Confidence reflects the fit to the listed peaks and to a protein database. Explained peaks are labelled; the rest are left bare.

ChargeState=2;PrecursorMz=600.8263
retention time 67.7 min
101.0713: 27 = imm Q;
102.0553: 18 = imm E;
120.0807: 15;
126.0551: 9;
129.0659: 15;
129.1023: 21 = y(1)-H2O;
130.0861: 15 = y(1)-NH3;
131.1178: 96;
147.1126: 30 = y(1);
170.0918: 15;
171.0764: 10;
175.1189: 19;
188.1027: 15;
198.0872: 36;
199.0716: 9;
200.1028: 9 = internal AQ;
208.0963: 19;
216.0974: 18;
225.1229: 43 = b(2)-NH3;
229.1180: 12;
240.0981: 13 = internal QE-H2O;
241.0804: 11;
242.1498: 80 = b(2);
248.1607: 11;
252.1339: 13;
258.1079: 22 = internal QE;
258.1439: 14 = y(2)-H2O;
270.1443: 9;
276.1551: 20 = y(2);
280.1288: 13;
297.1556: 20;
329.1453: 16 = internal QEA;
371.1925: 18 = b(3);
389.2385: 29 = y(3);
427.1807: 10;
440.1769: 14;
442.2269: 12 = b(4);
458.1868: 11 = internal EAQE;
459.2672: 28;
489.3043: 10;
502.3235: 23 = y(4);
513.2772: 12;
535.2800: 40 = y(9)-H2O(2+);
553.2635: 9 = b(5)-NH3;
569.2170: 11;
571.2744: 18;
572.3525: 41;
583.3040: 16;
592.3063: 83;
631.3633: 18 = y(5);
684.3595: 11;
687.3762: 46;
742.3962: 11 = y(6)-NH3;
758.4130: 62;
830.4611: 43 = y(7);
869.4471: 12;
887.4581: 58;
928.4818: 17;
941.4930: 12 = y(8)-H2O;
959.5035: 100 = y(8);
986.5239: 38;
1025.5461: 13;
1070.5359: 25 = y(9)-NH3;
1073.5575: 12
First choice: LQEAQELLEK (confidence 99%)
Formula: C52H89N13O19; Backbone bonds with an ion: 8 of 9; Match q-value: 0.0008; Precursor neutral mass: 1199.638 Da

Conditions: Digestion: trypsin. Instrument used: Q Exactive HF. Fragmentation used: HCD.